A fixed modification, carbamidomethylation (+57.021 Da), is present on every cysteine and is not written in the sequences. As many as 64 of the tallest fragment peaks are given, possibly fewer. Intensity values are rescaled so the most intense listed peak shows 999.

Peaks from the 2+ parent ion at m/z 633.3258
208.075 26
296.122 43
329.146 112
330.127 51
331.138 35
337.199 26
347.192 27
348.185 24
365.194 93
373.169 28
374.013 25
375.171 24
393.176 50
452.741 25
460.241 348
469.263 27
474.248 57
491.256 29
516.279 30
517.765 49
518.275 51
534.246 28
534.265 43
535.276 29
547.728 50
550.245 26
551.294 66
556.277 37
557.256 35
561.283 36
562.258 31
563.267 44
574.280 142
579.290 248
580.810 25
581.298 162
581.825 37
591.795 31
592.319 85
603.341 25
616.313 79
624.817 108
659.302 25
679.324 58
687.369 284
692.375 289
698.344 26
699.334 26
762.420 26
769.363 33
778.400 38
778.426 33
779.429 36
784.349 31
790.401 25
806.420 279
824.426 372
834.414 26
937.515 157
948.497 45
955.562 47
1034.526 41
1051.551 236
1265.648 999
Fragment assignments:
460.24	y4+
574.28	y5+ +N
687.37	y6+ +I
824.43	y7+ +H
937.52	y8+ +L
469.26	y8++
1051.55	y9+ +N
329.15	b3+ +DVN
579.29	b5+ +LH
692.38	b6+ +I
806.42	b7+ +N
556.28	y5-H2O+
557.26	y5-NH3+
1034.53	y9-NH3+
517.77	y9-NH3++
561.28	b5-H2O+
562.26	b5-NH3+
551.29	a5+
778.43	a7+
624.82	p-NH3++
1265.65	p+
365.19	int. NLH
Proposed peptide: DVNLHINPSEK, probability 99%
Mods: none | Calculated mass: 1264.6412 Da | Explained intensity: 71% | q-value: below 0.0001 | Source protein: ATP-binding cassette transporter abc4 (abc4, Q9P7V2) | Protein's organism: Schizosaccharomyces pombe | Neutral mass: 1264.637 Da | Residues the ladder does not order: D1-V2, P8-K11

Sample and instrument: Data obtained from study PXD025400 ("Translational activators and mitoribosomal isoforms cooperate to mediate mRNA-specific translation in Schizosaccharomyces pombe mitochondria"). The analysed material came from Schizosaccharomyces pombe 927. Recorded for this sample: material: mitochondria; extract: anti-cMyc immunoprecipitate. Proteolysis was carried out with trypsin. Run on timsTOF Pro.